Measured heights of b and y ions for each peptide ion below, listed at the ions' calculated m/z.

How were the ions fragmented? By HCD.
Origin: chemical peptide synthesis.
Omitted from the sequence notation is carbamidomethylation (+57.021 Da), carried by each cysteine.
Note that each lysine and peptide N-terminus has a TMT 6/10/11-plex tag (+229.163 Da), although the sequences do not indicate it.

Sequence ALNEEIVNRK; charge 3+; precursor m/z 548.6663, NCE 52
m/z=266.6920; intensity=20; ann=y2++
m/z=301.2073; intensity=999; ann=b1
m/z=323.7135; intensity=20; ann=y3++
m/z=373.2477; intensity=30; ann=y4++
m/z=376.2757; intensity=599; ann=y1
m/z=414.2914; intensity=589; ann=b2
m/z=429.7898; intensity=50; ann=y5++
m/z=494.3111; intensity=20; ann=y6++
m/z=528.3343; intensity=659; ann=b3
m/z=532.3768; intensity=20; ann=y2
m/z=615.8538; intensity=10; ann=y8++
m/z=646.4198; intensity=20; ann=y3
m/z=657.3769; intensity=509; ann=b4
m/z=672.3959; intensity=10; ann=y9++
m/z=745.4882; intensity=20; ann=y4
m/z=786.4195; intensity=400; ann=b5
m/z=858.5723; intensity=20; ann=y5
m/z=899.5035; intensity=30; ann=b6
m/z=1116.6575; intensity=20; ann=y7
m/z=1230.7003; intensity=20; ann=y8

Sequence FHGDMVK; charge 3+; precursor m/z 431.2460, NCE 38
m/z=257.6524; intensity=390; ann=b2++
m/z=286.1631; intensity=130; ann=b3++
m/z=343.6766; intensity=999; ann=b4++
m/z=376.2757; intensity=589; ann=y1
m/z=377.2386; intensity=290; ann=b1
m/z=409.1968; intensity=20; ann=b5++
m/z=475.3441; intensity=280; ann=y2
m/z=514.2975; intensity=40; ann=b2
m/z=571.3190; intensity=20; ann=b3
m/z=606.3846; intensity=80; ann=y3
m/z=686.3459; intensity=150; ann=b4
m/z=721.4116; intensity=30; ann=y4
m/z=778.4330; intensity=20; ann=y5
m/z=817.3864; intensity=10; ann=b5

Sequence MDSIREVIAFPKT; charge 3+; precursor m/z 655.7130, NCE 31
m/z=287.6917; intensity=190; ann=y3++
m/z=361.2259; intensity=100; ann=y4++
m/z=416.7310; intensity=320; ann=b5++
m/z=476.2376; intensity=599; ann=b2
m/z=477.3234; intensity=60; ann=y2
m/z=481.2523; intensity=300; ann=b6++
m/z=530.7866; intensity=190; ann=b7++
m/z=563.2697; intensity=50; ann=b3
m/z=574.3762; intensity=999; ann=y3
m/z=587.3286; intensity=250; ann=b8++
m/z=622.8472; intensity=390; ann=b9++
m/z=645.3926; intensity=50; ann=y9++
m/z=676.3537; intensity=100; ann=b4
m/z=696.3813; intensity=579; ann=b10++
m/z=701.9346; intensity=60; ann=y10++
m/z=721.4446; intensity=340; ann=y4
m/z=745.4506; intensity=919; ann=y11++
m/z=792.4817; intensity=300; ann=y5
m/z=802.9641; intensity=110; ann=y12++
m/z=1004.6342; intensity=50; ann=y7
m/z=1133.6768; intensity=70; ann=y8
m/z=1173.6499; intensity=40; ann=b8
m/z=1244.6870; intensity=70; ann=b9
m/z=1391.7555; intensity=110; ann=b10

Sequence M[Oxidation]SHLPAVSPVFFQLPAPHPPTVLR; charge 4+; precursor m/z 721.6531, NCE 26
m/z=175.1190; intensity=38; ann=y1
m/z=301.1519; intensity=226; ann=b3++
m/z=341.7159; intensity=38; ann=y6++
m/z=357.6939; intensity=509; ann=b4++
m/z=406.2203; intensity=57; ann=b5++
m/z=410.2454; intensity=38; ann=y7++
m/z=441.7389; intensity=434; ann=b6++
m/z=458.7718; intensity=151; ann=y8++
m/z=491.2731; intensity=471; ann=b7++
m/z=534.7891; intensity=434; ann=b8++
m/z=542.8167; intensity=283; ann=y10++
m/z=583.3155; intensity=38; ann=b9++
m/z=599.3588; intensity=94; ann=y11++
m/z=601.2966; intensity=264; ann=b3
m/z=606.0138; intensity=226; ann=y16+++
m/z=632.8497; intensity=189; ann=b10++
m/z=635.0245; intensity=113; ann=y17+++
m/z=663.3881; intensity=75; ann=y12++
m/z=682.4246; intensity=207; ann=y6
m/z=706.3839; intensity=207; ann=b11++
m/z=714.3806; intensity=905; ann=b4
m/z=724.0772; intensity=999; ann=y20+++
m/z=736.9222; intensity=170; ann=y13++
m/z=761.7719; intensity=38; ann=y21+++
m/z=779.9181; intensity=75; ann=b12++
m/z=810.4565; intensity=339; ann=y14++
m/z=843.9474; intensity=151; ann=b13++
m/z=859.9907; intensity=75; ann=y15++
m/z=900.4894; intensity=113; ann=b14++
m/z=908.5170; intensity=942; ann=y16++
m/z=916.5363; intensity=113; ann=y8
m/z=952.0331; intensity=603; ann=y17++
m/z=981.5389; intensity=57; ann=b7
m/z=1001.5673; intensity=189; ann=y18++
m/z=1037.0858; intensity=57; ann=y19++
m/z=1068.5709; intensity=75; ann=b8
m/z=1084.6262; intensity=245; ann=y10
m/z=1085.6122; intensity=528; ann=y20++

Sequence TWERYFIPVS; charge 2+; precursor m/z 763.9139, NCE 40
m/z=106.0499; intensity=20; ann=y1
m/z=205.1183; intensity=160; ann=y2
m/z=302.1711; intensity=509; ann=y3
m/z=331.2179; intensity=310; ann=b1
m/z=415.2551; intensity=40; ann=y4
m/z=483.2558; intensity=390; ann=b5++
m/z=517.2972; intensity=250; ann=b2
m/z=556.7900; intensity=999; ann=b6++
m/z=613.3320; intensity=380; ann=b7++
m/z=646.3398; intensity=310; ann=b3
m/z=661.8584; intensity=450; ann=b8++
m/z=711.3926; intensity=90; ann=b9++
m/z=802.4409; intensity=110; ann=b4
m/z=881.4880; intensity=120; ann=y7
m/z=965.5042; intensity=80; ann=b5
m/z=1010.5306; intensity=40; ann=y8
m/z=1112.5726; intensity=280; ann=b6
m/z=1196.6099; intensity=110; ann=y9
m/z=1225.6567; intensity=130; ann=b7

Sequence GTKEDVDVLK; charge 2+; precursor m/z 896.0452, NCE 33
m/z=287.1917; intensity=90; ann=b1
m/z=376.2757; intensity=979; ann=y1
m/z=489.3598; intensity=300; ann=y2
m/z=495.2870; intensity=110; ann=b5++
m/z=588.4282; intensity=999; ann=y3
m/z=602.3347; intensity=300; ann=b7++
m/z=651.8689; intensity=160; ann=b8++
m/z=702.4291; intensity=110; ann=y8++
m/z=703.4551; intensity=140; ann=y4
m/z=708.4109; intensity=220; ann=b9++
m/z=752.9530; intensity=170; ann=y9++
m/z=802.5236; intensity=450; ann=y5
m/z=874.5399; intensity=330; ann=b4
m/z=917.5505; intensity=180; ann=y6
m/z=989.5668; intensity=669; ann=b5
m/z=1088.6353; intensity=160; ann=b6
m/z=1203.6621; intensity=789; ann=b7
m/z=1302.7306; intensity=260; ann=b8
m/z=1415.8146; intensity=240; ann=b9

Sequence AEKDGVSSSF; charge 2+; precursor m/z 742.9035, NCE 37
m/z=166.0863; intensity=241; ann=y1
m/z=253.1183; intensity=276; ann=y2
m/z=301.2073; intensity=379; ann=b1
m/z=430.2499; intensity=448; ann=b2
m/z=480.2817; intensity=999; ann=b5++
m/z=529.8160; intensity=827; ann=b6++
m/z=573.3320; intensity=792; ann=b7++
m/z=616.8480; intensity=517; ann=b8++
m/z=660.3640; intensity=344; ann=b9++
m/z=902.5347; intensity=241; ann=b4
m/z=959.5562; intensity=103; ann=b5
m/z=1055.5570; intensity=138; ann=y8
m/z=1058.6246; intensity=69; ann=b6
m/z=1184.5996; intensity=103; ann=y9

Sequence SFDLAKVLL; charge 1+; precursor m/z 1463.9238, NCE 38
m/z=317.2022; intensity=110; ann=b1
m/z=464.2707; intensity=60; ann=b2
m/z=579.2976; intensity=999; ann=b3
m/z=692.3817; intensity=340; ann=b4
m/z=701.5123; intensity=160; ann=y4
m/z=763.4188; intensity=390; ann=b5
m/z=772.5494; intensity=130; ann=y5
m/z=885.6335; intensity=140; ann=y6
m/z=1000.6604; intensity=30; ann=y7
m/z=1120.6766; intensity=849; ann=b6
m/z=1147.7288; intensity=30; ann=y8
m/z=1219.7451; intensity=280; ann=b7
m/z=1332.8291; intensity=110; ann=b8

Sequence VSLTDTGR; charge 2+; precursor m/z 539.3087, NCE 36
m/z=175.1190; intensity=190; ann=y1
m/z=232.1404; intensity=40; ann=y2
m/z=329.2386; intensity=170; ann=b1
m/z=333.1881; intensity=999; ann=y3
m/z=416.2707; intensity=110; ann=b2
m/z=448.2150; intensity=20; ann=y4
m/z=529.3547; intensity=130; ann=b3
m/z=549.2627; intensity=30; ann=y5
m/z=630.4024; intensity=90; ann=b4
m/z=662.3468; intensity=40; ann=y6
m/z=745.4293; intensity=709; ann=b5
m/z=749.3788; intensity=230; ann=y7
m/z=846.4770; intensity=60; ann=b6
m/z=903.4985; intensity=90; ann=b7

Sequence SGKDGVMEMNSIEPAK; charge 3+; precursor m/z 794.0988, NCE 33
m/z=272.6864; intensity=34; ann=y3++
m/z=376.2757; intensity=379; ann=y1
m/z=423.7579; intensity=482; ann=b4++
m/z=447.3128; intensity=103; ann=y2
m/z=501.8029; intensity=172; ann=b6++
m/z=544.3656; intensity=999; ann=y3
m/z=567.3231; intensity=172; ann=b7++
m/z=631.8444; intensity=482; ann=b8++
m/z=673.4082; intensity=344; ann=y4
m/z=697.3646; intensity=241; ann=b9++
m/z=754.3861; intensity=517; ann=b10++
m/z=786.4922; intensity=138; ann=y5
m/z=797.9021; intensity=448; ann=b11++
m/z=846.5085; intensity=103; ann=b4
m/z=854.4442; intensity=138; ann=b12++
m/z=873.5243; intensity=103; ann=y6
m/z=918.9655; intensity=310; ann=b13++
m/z=987.5672; intensity=103; ann=y7

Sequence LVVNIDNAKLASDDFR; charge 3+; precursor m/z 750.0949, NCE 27
m/z=175.1190; intensity=40; ann=y1
m/z=322.1874; intensity=999; ann=y2
m/z=343.2543; intensity=70; ann=b1
m/z=437.2143; intensity=110; ann=y3
m/z=442.3227; intensity=40; ann=b2
m/z=541.3911; intensity=20; ann=b3
m/z=655.4340; intensity=20; ann=b4
m/z=683.3698; intensity=200; ann=y10++
m/z=710.3104; intensity=10; ann=y6
m/z=713.4451; intensity=40; ann=b9++
m/z=740.8833; intensity=10; ann=y11++
m/z=769.9872; intensity=20; ann=b10++
m/z=805.5057; intensity=20; ann=b11++
m/z=854.4468; intensity=10; ann=y13++
m/z=883.5450; intensity=70; ann=b6
m/z=903.9810; intensity=20; ann=y14++
m/z=906.5352; intensity=60; ann=b13++
m/z=953.5152; intensity=30; ann=y15++
m/z=964.0486; intensity=390; ann=b14++
m/z=1037.5829; intensity=20; ann=b15++

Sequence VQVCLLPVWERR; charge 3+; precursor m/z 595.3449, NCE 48
m/z=166.1137; intensity=130; ann=y2++
m/z=175.1190; intensity=549; ann=y1
m/z=323.6746; intensity=20; ann=y4++
m/z=329.2386; intensity=390; ann=b1
m/z=331.2201; intensity=60; ann=y2
m/z=421.7352; intensity=70; ann=y6++
m/z=457.2972; intensity=999; ann=b2
m/z=460.2627; intensity=20; ann=y3
m/z=478.2773; intensity=10; ann=y7++
m/z=556.3656; intensity=519; ann=b3
m/z=646.3420; intensity=30; ann=y4
m/z=716.3962; intensity=340; ann=b4
m/z=728.3981; intensity=40; ann=y11++
m/z=745.4104; intensity=10; ann=y5
m/z=829.4803; intensity=70; ann=b5
m/z=842.4631; intensity=40; ann=y6
m/z=942.5644; intensity=10; ann=b6

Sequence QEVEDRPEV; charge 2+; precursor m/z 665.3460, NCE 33
m/z=247.1288; intensity=20; ann=y2
m/z=344.1816; intensity=360; ann=y3
m/z=358.2288; intensity=220; ann=b1
m/z=487.2714; intensity=250; ann=b2
m/z=493.7589; intensity=999; ann=b6++
m/z=500.2827; intensity=609; ann=y4
m/z=586.3398; intensity=150; ann=b3
m/z=606.8065; intensity=400; ann=b8++
m/z=615.3097; intensity=519; ann=y5
m/z=715.3824; intensity=500; ann=b4
m/z=744.3522; intensity=60; ann=y6
m/z=830.4093; intensity=559; ann=b5
m/z=843.4207; intensity=180; ann=y7
m/z=972.4633; intensity=180; ann=y8